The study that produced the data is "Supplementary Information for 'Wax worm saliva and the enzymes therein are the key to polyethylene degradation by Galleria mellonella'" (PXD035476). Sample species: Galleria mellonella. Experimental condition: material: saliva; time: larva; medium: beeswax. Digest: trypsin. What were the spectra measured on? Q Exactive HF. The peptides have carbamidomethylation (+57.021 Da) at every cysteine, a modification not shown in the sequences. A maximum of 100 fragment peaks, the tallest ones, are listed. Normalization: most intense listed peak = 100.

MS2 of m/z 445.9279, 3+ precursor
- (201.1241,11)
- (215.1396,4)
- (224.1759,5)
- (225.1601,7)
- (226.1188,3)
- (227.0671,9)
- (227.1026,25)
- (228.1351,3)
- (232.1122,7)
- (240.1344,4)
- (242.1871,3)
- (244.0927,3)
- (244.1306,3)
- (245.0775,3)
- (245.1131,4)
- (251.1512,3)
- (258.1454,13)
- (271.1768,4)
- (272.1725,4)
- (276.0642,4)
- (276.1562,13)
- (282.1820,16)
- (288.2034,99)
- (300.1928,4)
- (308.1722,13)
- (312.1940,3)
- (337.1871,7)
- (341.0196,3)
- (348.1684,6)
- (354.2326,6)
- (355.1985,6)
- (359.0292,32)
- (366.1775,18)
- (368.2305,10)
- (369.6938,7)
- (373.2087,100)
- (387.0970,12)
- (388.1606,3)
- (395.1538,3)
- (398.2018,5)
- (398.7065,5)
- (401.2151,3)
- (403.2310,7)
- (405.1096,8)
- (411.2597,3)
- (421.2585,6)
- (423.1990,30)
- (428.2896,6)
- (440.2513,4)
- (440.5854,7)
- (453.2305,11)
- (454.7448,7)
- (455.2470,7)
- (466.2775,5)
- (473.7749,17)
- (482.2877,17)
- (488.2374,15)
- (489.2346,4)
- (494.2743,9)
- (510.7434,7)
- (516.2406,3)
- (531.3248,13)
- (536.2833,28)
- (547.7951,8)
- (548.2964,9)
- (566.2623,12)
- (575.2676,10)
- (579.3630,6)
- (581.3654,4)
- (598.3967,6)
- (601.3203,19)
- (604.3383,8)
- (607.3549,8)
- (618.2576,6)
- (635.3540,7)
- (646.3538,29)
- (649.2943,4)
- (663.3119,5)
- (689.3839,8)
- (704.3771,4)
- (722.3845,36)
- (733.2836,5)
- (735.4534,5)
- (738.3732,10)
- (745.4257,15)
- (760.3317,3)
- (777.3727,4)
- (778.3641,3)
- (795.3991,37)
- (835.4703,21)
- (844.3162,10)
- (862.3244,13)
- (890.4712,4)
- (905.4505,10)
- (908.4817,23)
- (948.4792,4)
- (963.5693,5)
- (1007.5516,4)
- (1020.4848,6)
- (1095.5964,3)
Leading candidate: KLSVIGHLDPEK
Confidence: firm, 99%
Next best: n/a
Modifications: none
Formula: C60H102N16O18
Precursor mass error: +4.5 ppm
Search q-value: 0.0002
Measured neutral mass: 1334.762 Da
Ions assigned: 224.18 (b2-H2O), 225.16 (b2-NH3), 242.19 (b2), 258.15 (y2-H2O), 276.16 (y2), 282.18 (internal-LSV-H2O), 300.19 (internal-LSV), 308.17 (internal-IGH), 312.19 (b3-NH3), 355.20 (y3-H2O), 366.18 (internal-HLD), 368.23 (b7++), 369.69 (y6++), 373.21 (y3), 398.20 (y7++), 398.71 (y7++ isotope), 403.23 (y11+++), 411.26 (b4-NH3), 421.26 (internal-IGHL), 423.20 (internal-GHLD), 428.29 (b4), 440.25 (p-NH3+++), 454.74 (y8++), 455.25 (y8++ isotope), 473.77 (b9-NH3++), 482.29 (b9++), 488.24 (y4), 547.80 (y10++), 548.30 (y10++ isotope), 581.37 (b6-NH3), 598.40 (b6), 601.32 (y5), 604.34 (y11++), 735.45 (b7), 738.37 (y6), 778.36 (y7-NH3), 795.40 (y7), 890.47 (y8-H2O), 908.48 (y8), 963.57 (b9), 1007.55 (y9)